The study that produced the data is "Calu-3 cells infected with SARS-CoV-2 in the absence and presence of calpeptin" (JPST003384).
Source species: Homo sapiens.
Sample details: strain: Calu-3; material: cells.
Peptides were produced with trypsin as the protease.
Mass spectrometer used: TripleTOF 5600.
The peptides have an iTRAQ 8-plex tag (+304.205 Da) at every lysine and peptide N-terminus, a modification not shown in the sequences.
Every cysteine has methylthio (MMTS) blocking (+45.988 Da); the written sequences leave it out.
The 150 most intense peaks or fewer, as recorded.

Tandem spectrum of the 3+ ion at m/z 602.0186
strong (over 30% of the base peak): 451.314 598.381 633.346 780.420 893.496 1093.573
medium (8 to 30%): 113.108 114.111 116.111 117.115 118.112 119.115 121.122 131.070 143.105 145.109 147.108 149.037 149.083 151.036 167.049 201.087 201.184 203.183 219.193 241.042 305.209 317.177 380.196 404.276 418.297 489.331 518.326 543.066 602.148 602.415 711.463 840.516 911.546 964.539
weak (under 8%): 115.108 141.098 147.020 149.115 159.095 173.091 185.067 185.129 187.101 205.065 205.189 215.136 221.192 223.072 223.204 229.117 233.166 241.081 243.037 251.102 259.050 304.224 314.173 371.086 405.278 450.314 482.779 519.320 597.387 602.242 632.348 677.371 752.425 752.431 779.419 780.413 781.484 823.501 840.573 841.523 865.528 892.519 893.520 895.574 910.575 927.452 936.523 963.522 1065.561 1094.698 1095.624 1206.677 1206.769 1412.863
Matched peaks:
451.314 → y1 +K
598.381 → y2 +F
711.463 → y3 +I
840.516 → y4 +E
911.546 → y5 +A
404.276 → b1 +V
518.326 → b2 +N
633.346 → b3 +D
780.420 → b4 +F
893.496 → b5 +L
964.539 → b6 +A
1093.573 → b7 +E
1206.677 → b8 +I
893.520 → y5-H2O
173.091 → internal AE-CO
185.129 → internal LA
201.087 → internal AE
305.209 → intact tag
113.108 → reporter ion
114.111 → reporter ion
115.108 → reporter ion
116.111 → reporter ion
117.115 → reporter ion
118.112 → reporter ion
119.115 → reporter ion
121.122 → reporter ion
405.278 → b1 isotope
841.523 → y4 isotope
ID: VNDFLAEIFK
Match confidence: high, 99%
Formula: C71[13C]14H134N18[15N]2O22 | Mass error: -2.9 ppm | Share of listed intensity explained: 61% | Bonds covered: 9 of 9 | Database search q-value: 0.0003 | Protein match: Cytoskeleton-associated protein 5 (CKAP5, Q14008) | Location: 1829-1838 | Observed mass: 1803.034 Da | Residues whose order the peaks leave open: none